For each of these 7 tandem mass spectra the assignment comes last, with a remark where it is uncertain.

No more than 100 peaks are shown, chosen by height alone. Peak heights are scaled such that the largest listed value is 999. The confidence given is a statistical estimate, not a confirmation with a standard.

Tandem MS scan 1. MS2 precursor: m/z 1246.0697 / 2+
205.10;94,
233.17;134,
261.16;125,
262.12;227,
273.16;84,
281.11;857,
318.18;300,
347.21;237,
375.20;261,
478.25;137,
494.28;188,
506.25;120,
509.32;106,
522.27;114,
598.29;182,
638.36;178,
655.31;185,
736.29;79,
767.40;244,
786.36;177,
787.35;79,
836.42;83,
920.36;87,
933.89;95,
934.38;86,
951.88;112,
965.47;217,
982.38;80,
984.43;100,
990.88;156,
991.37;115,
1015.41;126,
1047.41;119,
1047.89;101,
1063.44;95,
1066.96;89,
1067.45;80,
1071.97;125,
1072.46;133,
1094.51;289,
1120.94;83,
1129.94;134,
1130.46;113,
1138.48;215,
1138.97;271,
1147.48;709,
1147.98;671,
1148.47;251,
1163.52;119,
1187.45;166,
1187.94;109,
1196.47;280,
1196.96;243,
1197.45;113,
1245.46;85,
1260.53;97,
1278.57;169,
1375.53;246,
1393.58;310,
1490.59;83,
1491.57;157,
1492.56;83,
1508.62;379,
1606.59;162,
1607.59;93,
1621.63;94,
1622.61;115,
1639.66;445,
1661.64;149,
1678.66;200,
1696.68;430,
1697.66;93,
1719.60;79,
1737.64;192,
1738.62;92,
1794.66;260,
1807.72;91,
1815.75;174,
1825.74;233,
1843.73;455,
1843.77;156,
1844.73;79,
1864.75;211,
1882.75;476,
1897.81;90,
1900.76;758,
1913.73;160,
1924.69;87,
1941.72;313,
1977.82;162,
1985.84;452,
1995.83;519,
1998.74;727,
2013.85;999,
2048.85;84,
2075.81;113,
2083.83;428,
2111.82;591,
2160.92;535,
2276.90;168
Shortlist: not identified

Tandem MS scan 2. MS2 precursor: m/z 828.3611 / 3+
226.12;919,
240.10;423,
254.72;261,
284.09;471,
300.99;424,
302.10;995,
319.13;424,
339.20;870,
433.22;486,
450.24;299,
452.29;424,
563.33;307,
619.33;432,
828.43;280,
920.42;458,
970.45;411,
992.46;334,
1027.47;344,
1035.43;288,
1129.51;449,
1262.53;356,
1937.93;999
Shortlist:
#1 DGEQPQILLEDS(ph)SAGEDSVHDR(+6) [50%]
#2 DGEQPQILLEDSS(ph)AGEDSVHDR(+6) [40%]
Too few site-determining ions to place the modification firmly.
From protein: Ubiquitin carboxyl-terminal hydrolase 47 (USP47, Q96K76)
Fragment assignments, assuming the first:
| m/z | ion |
|---|---|
| 284.09 | b3-H2O |
| 302.10 | b3 |
| 339.20 | internal PQI |
| 433.22 | y3 |
| 452.29 | internal PQIL |
| 619.33 | y5 |
| 920.42 | y8 |
| 1027.47 | y18++ |
| 1262.53 | y12-H3PO4 |

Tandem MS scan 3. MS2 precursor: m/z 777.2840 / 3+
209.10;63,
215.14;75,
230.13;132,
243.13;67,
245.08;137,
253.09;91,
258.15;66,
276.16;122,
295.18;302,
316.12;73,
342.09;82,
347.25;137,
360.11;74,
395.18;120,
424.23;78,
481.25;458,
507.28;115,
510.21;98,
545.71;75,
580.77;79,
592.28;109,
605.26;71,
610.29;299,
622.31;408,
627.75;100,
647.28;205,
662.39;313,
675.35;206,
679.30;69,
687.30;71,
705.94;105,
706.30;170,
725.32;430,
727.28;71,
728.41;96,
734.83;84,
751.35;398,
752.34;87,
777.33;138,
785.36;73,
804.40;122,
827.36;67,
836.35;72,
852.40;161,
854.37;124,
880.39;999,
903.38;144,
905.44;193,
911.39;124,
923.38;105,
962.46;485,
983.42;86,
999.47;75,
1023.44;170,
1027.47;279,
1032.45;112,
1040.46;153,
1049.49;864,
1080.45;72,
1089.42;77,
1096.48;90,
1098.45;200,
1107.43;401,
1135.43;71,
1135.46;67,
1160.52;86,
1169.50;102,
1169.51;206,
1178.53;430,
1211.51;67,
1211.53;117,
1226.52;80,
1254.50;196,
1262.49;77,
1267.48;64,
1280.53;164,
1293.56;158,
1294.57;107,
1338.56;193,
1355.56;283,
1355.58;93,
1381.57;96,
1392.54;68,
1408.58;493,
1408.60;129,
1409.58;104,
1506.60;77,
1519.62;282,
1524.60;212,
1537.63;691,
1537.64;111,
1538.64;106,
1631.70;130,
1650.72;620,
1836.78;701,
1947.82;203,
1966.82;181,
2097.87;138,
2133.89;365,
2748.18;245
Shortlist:
#1 R(+6)IAC(cam)DEEFS(ph)DS(ph)EDEGEGGR(+6) [99%]
From protein: Histone deacetylase 2 (HDAC2, Q92769) | Residues whose order the peaks leave open: R1-A3, S9-E12, G17-R19
Fragment assignments:
| m/z | ion |
|---|---|
| 295.18 | y3 |
| 316.12 | internal EGE |
| 347.25 | b3 |
| 424.23 | y4 |
| 481.25 | y5 |
| 507.28 | b4 |
| 592.28 | y6-H2O |
| 610.29 | y6 |
| 622.31 | b5 |
| 725.32 | y7 |
| 751.35 | b6 |
| 836.35 | y8-H2O |
| 852.40 | a7 |
| 880.39 | b7 |
| 923.38 | y9-H3PO4 |
| 999.47 | a8 |
| 1027.47 | b8 |
| 1096.48 | b9-H3PO4 |
| 1211.51 | b10-H3PO4 |

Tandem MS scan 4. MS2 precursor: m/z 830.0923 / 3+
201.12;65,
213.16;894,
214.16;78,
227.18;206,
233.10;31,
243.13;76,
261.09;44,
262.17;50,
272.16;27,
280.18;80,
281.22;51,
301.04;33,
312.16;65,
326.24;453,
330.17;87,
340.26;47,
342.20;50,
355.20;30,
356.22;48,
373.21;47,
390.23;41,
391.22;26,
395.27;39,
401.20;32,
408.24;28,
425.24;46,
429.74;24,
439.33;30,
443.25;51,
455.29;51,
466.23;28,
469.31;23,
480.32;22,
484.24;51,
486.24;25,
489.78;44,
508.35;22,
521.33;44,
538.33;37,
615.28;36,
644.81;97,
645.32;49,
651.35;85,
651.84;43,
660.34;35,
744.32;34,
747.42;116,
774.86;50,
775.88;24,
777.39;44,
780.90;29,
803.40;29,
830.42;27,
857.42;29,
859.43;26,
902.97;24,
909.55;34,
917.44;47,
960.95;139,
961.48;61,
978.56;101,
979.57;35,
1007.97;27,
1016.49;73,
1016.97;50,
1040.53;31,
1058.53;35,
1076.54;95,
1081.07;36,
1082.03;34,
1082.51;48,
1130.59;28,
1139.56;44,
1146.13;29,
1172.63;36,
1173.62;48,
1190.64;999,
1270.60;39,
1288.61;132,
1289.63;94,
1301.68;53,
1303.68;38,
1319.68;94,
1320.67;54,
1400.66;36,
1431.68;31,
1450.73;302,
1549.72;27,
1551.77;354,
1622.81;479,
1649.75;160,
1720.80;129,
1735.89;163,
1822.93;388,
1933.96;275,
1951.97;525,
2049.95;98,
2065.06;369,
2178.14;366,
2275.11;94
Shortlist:
#1 VLLIESLATMEPDS(ph)R(+6)PELQEK(+4) [99%]
From protein: Proteasome adapter and scaffold protein ECM29 (ECPAS, Q5VYK3) | Residues whose order the peaks leave open: V1-L2, M10-E11, P12-D13, P16-E17, E20-K21
Fragment assignments:
| m/z | ion |
|---|---|
| 201.12 | internal SL |
| 213.16 | b2 |
| 214.16 | b2 iso1 |
| 227.18 | internal LL |
| 233.10 | internal TM |
| 243.13 | internal IE |
| 261.09 | internal ME |
| 262.17 | y2-H2O |
| 272.16 | internal SLA |
| 280.18 | y2 |
| 312.16 | internal IES-H2O |
| 326.24 | b3 |
| 330.17 | internal IES |
| 340.26 | internal LLI |
| 356.22 | internal LIE |
| 373.21 | internal SLAT |
| 390.23 | y3-H2O |
| 391.22 | y3-NH3 |
| 401.20 | internal ESLA |
| 408.24 | y3 |
| 439.33 | b4 |
| 443.25 | internal LIES |
| 469.31 | internal LLIE |
| 489.78 | y8-H3PO4++ |
| 521.33 | y4 |
| 644.81 | y10++ |
| 660.34 | y11-H3PO4++ |
| 747.42 | y6 |
| 774.86 | y12++ |
| 909.55 | y7 |
| 917.44 | y15++ |
| 960.95 | y16++ |
| 978.56 | y8-H3PO4 |
| 1016.97 | y17-NH3++ |
| 1058.53 | y8-H2O |
| 1076.54 | y8 |
| 1082.03 | y18++ |
| 1146.13 | y20-H3PO4++ |
| 1190.64 | y10-H3PO4 |
| 1270.60 | y10-H2O |
| 1288.61 | y10 |
| 1319.68 | y11-H3PO4 |
| 1450.73 | y12-H3PO4 |
| 1551.77 | y13-H3PO4 |
| 1622.81 | y14-H3PO4 |
| 1649.75 | y13 |
| 1720.80 | y14 |
| 1735.89 | y15-H3PO4 |
| 1822.93 | y16-H3PO4 |
| 1951.97 | y17-H3PO4 |
| 2049.95 | y17 |
| 2065.06 | y18-H3PO4 |
| 2178.14 | y19-H3PO4 |

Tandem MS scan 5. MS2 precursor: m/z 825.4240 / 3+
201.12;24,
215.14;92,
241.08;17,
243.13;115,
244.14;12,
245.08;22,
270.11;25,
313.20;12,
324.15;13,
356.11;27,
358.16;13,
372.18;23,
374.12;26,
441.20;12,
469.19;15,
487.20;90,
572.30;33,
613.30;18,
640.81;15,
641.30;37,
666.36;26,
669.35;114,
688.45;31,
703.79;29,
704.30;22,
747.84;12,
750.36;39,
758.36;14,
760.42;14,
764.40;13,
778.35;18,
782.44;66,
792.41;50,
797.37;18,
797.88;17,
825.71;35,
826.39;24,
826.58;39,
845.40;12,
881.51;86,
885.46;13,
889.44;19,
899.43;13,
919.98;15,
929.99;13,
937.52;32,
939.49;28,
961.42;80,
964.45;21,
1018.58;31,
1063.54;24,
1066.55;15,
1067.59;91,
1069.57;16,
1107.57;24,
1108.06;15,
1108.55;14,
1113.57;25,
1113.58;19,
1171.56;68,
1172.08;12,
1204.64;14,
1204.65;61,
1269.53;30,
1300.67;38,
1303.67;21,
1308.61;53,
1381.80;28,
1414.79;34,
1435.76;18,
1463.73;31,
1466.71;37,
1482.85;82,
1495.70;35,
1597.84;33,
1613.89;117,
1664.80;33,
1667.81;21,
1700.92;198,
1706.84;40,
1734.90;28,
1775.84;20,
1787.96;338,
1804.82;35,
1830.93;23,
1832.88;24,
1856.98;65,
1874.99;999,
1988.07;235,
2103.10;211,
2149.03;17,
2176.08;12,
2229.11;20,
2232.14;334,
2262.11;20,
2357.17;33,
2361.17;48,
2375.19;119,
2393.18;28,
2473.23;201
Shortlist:
#1 LEEDISSSMTNSTAASR(+6)PPVTLR(+6) [99%]
From protein: Poly(rC)-binding protein 2 (PCBP2, Q15366) | Residues whose order the peaks leave open: N11-R17, P18-R23
Fragment assignments:
| m/z | ion |
|---|---|
| 201.12 | internal IS |
| 215.14 | a2 |
| 243.13 | b2 |
| 244.14 | b2 iso1 |
| 245.08 | internal ED |
| 356.11 | internal EED-H2O |
| 358.16 | internal EDI |
| 372.18 | b3 |
| 374.12 | internal EED |
| 469.19 | b4-H2O |
| 487.20 | b4 |
| 688.45 | y6 |
| 1107.57 | y21-H2O++ |
| 1108.06 | y21-NH3++ |
| 1381.80 | y13 |
| 1482.85 | y14 |
| 1613.89 | y15 |
| 1700.92 | y16 |
| 1787.96 | y17 |
| 1856.98 | y18-H2O |
| 1874.99 | y18 |
| 1988.07 | y19 |
| 2103.10 | y20 |
| 2232.14 | y21 |
| 2361.17 | y22 |

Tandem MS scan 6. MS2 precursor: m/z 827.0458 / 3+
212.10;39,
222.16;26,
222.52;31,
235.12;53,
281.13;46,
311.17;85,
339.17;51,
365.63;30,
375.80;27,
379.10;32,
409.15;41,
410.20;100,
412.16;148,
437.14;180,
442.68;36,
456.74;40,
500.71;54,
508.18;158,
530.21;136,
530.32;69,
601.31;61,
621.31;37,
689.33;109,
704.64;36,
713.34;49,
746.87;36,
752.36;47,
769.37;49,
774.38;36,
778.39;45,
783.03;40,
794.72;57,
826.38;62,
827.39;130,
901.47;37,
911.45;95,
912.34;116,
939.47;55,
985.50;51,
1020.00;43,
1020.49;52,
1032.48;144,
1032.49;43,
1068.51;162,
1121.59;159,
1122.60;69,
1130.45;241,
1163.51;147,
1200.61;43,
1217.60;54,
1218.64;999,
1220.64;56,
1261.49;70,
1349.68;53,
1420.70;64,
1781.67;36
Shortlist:
#1 MPNS(ph)PAPHFAMPPIHEDHLEK(+4) [99%]
From protein: Beta/gamma crystallin domain-containing protein 1 (CRYBG1, Q9Y4K1) | Residues whose order the peaks leave open: M1-S4, P5-H8, P13-I14, H15-D17, H18-K21
Fragment assignments:
| m/z | ion |
|---|---|
| 212.10 | internal PN |
| 235.12 | internal PH |
| 379.10 | internal PNS(ph) |
| 412.16 | b4-H3PO4 |
| 530.21 | b9++ |
| 530.32 | y4 |
| 601.31 | y10-NH3++ |
| 911.45 | y7 |
| 912.34 | b8 |
| 985.50 | y17++ |
| 1032.48 | b10-H3PO4 |
| 1121.59 | y9 |
| 1130.45 | b10 |
| 1163.51 | b11-H3PO4 |
| 1218.64 | y10 |
| 1261.49 | b11 |
| 1349.68 | y11 |

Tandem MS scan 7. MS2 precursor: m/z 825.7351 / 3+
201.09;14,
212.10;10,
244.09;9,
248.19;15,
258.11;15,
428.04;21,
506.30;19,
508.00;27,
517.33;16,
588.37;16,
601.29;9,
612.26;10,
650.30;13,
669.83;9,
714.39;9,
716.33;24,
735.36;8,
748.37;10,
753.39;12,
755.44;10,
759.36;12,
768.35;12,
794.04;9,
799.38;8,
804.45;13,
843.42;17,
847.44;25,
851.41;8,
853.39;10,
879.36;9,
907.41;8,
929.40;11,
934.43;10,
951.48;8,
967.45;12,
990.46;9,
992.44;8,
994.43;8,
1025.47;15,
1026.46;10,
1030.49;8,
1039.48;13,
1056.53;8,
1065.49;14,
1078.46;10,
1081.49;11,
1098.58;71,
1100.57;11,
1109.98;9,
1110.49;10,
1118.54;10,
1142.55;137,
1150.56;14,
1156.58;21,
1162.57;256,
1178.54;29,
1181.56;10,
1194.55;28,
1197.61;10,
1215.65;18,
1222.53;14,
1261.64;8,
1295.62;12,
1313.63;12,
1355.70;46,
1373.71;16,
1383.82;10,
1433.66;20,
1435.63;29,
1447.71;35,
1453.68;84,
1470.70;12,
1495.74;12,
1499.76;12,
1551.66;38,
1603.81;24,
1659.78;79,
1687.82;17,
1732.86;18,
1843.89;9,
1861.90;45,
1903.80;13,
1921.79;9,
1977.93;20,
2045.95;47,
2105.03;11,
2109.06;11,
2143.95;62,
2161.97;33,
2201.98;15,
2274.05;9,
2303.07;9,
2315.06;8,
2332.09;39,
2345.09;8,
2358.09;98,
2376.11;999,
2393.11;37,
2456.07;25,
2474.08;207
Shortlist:
#1 VSK(+4)S(ph)PSPASTSTVPNM(ox)TDAPTAPK(+4) [35%]
#2 VSK(+4)SPS(ph)PASTSTVPNM(ox)TDAPTAPK(+4) [25%]
#3 VSK(+4)SPSPASTS(ph)TVPNM(ox)TDAPTAPK(+4) [10%]
#4 VSK(+4)SPSPAS(ph)TSTVPNM(ox)TDAPTAPK(+4) [5%]
#5 other [25%]
Too few site-determining ions to place the modification firmly.
Fragment assignments, assuming the first:
| m/z | ion |
|---|---|
| 212.10 | internal PN |
| 248.19 | y2 |
| 517.33 | y5 |
| 588.37 | y6 |
| 804.45 | y8 |
| 951.48 | y9 |
| 1098.58 | y11-CH4SO |
| 1162.57 | y11 |
| 1215.65 | b13-H3PO4 |
| 1261.64 | y12 |
| 1295.62 | b13-H2O |
| 1313.63 | b13 |
| 2358.09 | y23-H2O |
| 2376.11 | y23 |

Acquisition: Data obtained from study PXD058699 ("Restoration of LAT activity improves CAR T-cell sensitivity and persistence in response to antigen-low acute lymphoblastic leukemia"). Sample from Homo sapiens. Proteolysis: trypsin. Acquisition instrument: Q Exactive HF-X. Fragments with a clear isotope pattern were recalculated as singly charged ions.